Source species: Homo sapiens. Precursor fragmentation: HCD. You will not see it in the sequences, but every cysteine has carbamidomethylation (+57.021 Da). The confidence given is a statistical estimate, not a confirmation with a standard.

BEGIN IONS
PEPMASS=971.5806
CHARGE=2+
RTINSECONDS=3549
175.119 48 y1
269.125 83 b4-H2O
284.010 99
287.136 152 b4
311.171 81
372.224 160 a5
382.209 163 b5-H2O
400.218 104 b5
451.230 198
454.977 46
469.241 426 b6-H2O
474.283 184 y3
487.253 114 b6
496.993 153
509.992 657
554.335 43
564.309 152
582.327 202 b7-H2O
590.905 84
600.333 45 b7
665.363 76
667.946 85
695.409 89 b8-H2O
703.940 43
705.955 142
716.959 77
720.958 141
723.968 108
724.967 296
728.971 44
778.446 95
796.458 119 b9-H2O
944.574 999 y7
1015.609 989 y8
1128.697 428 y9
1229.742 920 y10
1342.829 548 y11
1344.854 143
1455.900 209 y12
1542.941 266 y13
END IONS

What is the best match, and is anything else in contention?
SAAGLSLLTLAPFLLWLR - 99%

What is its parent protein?
E-selectin (SELE, P16581), residues 562 to 579.